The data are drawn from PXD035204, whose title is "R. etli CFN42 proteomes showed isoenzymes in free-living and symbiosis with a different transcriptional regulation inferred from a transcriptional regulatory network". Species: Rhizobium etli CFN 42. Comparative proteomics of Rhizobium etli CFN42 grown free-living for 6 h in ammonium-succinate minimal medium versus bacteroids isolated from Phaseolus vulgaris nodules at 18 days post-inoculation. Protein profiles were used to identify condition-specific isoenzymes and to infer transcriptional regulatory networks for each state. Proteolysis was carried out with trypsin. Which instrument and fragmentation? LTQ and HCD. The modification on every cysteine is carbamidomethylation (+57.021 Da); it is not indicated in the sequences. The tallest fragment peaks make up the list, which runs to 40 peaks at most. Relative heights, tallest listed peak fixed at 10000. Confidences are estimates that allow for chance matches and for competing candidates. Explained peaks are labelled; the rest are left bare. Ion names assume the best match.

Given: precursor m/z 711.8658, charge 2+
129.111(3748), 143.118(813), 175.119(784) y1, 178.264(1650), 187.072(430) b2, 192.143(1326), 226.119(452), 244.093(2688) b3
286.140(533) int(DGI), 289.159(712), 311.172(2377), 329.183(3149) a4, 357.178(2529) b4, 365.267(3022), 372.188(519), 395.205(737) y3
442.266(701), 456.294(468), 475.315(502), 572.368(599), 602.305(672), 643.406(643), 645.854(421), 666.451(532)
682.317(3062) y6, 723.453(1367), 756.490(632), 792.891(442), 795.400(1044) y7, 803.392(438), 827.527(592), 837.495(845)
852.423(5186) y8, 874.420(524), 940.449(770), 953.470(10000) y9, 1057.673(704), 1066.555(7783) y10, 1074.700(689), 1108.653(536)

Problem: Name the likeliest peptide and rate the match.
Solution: ADGIITGLGTEGYR - confident, 99%